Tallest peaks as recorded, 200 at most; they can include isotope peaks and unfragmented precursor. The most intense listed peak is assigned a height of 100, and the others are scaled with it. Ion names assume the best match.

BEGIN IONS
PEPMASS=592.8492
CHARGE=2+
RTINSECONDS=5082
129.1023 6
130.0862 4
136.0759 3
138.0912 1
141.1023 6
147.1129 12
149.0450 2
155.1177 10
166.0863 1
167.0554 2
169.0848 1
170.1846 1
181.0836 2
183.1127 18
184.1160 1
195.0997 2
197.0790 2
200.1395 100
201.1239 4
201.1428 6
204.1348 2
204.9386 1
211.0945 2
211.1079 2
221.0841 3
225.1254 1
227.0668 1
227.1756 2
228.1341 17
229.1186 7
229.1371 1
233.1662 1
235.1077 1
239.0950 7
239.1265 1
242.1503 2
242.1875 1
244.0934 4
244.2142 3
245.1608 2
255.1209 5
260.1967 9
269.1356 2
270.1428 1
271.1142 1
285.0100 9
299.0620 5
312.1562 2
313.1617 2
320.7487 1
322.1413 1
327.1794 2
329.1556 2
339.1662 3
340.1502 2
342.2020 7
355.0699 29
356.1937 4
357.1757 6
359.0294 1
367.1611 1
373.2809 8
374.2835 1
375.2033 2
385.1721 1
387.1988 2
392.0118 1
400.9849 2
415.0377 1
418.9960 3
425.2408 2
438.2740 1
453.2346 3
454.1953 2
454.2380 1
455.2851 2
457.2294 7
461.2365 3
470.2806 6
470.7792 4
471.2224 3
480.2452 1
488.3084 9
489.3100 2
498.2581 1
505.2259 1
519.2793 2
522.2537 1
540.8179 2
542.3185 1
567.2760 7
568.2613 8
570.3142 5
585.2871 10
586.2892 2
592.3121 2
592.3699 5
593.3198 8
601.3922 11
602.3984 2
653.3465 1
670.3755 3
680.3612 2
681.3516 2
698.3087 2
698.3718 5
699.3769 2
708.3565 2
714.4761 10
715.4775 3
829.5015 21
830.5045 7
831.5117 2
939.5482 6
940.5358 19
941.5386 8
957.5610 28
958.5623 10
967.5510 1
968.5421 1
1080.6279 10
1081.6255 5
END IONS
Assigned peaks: 147.1129 [y1 +K]; 260.1967 [y2 +I]; 373.2809 [y3 +I]; 488.3084 [y4 +D]; 601.3922 [y5 +L]; 714.4761 [y6 +I]; 829.5015 [y7 +D]; 957.5610 [y8 +Q]; 228.1341 [b2 +NI]; 356.1937 [b3 +Q]; 471.2224 [b4 +D]; 129.1023 [y1-18]; 130.0862 [y1-17]; 242.1875 [y2-18]; 939.5482 [y8-18]; 940.5358 [y8-17]; 470.2806 [y8-18^2]; 211.1079 [b2-17]; 339.1662 [b3-17]; 454.1953 [b4-17]; 567.2760 [b5-17]; 680.3612 [b6-17]; 200.1395 [a2]; 201.1239 [int. DI-28]; 227.1756 [int. IL]; 229.1186 [int. DI]; 242.1503 [int. IQ]; 244.0934 [int. QD]; 342.2020 [int. DIL]; 357.1757 [int. IQD]; 455.2851 [int. ILDI]; 457.2294 [int. DILD]; 201.1428 [a2 M+1]; 229.1371 [b2 M+1]; 374.2835 [y3 M+1]; 470.7792 [y8-18^2 M+1]; 489.3100 [y4 M+1]; 602.3984 [y5 M+1]; 715.4775 [y6 M+1]; 830.5045 [y7 M+1]; 831.5117 [y7 M+2]; 941.5386 [y8-17 M+1]; 958.5623 [y8 M+1]
Best hit: NIQDILDIIK
Match probability: 99%
Also possible: none found
Mods: none
Formula: C53H93N13O17
Share of listed intensity explained: 60%
Backbone bonds with an ion: 8 of 9
Protein: TPR repeat protein (EHI_008710, C4M0N5)
Protein's organism: Entamoeba histolytica
Observed mass: 1183.684 Da
Residues the ladder does not order: N1-I2

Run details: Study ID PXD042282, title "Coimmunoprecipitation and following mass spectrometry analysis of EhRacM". This one is from Entamoeba histolytica HM-1:IMSS. DSP crosslinking, anti-HA agarose immunoprecipitation, HA-peptide elution; SP3 cleanup, reduction/alkylation, on-bead trypsin digestion; nanoLC C18 reverse-phase, Orbitrap Fusion Lumos DDA with HCD; Mascot/Scaffold search. Sample conditions: strain: HM-1:IMSS; material: trophozoites; genotype: HA-EhRacM overexpression; treatment: DSP crosslinking; medium: BIS medium; extract: anti-HA co-immunoprecipitation eluate. The sample was digested using trypsin. The peptides were measured on Orbitrap Fusion Lumos.